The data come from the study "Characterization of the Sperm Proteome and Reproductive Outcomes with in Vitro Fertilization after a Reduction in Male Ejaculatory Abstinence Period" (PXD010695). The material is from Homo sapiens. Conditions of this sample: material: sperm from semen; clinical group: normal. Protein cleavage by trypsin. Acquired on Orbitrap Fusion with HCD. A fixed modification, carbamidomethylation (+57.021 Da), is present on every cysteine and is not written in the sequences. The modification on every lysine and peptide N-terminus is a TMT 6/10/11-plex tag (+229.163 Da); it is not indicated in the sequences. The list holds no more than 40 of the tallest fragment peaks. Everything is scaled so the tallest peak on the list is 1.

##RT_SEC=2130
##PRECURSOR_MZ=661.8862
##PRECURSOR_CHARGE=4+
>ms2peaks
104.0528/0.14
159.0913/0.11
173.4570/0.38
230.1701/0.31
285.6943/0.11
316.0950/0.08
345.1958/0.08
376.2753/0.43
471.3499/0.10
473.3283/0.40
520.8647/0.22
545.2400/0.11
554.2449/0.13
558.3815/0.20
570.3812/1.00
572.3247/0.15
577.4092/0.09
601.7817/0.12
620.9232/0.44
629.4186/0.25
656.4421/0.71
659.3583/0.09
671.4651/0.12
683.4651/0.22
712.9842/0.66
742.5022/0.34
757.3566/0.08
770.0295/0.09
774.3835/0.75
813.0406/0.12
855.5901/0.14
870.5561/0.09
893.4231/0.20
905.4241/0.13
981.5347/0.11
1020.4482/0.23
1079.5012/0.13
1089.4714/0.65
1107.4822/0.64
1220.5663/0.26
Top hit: DLNSDMDSILASLKLPPK
Confidence: 99%
Chemical formula: C109[13C]12H205N24[15N]3O35S
Calculated mass: 2643.5126 Da
Precursor error: +1.2 ppm
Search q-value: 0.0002
Protein's organism: Homo sapiens
Fragment matches: 104.0528 (imm. M); 230.1701 (whole tag); 285.6943 (y3^2+); 345.1958 (b1); 376.2753 (y1); 471.3499 (internal LK); 473.3283 (y2); 520.8647 (y5^2+); 558.3815 (internal SLK); 570.3812 (y3); 572.3247 (b3); 577.4092 (y6^2+); 620.9232 (y7^2+); 629.4186 (internal ASLK); 656.4421 (y8^2+); 659.3583 (b4); 671.4651 (internal SLKL); 683.4651 (y4); 712.9842 (y9^2+); 757.3566 (b5-NH3); 774.3835 (b5); 813.0406 (y11^2+); 870.5561 (y12^2+); 905.4241 (b6); 981.5347 (b14^2+); 1020.4482 (b7); 1089.4714 (b8-H2O); 1107.4822 (b8); 1220.5663 (b9)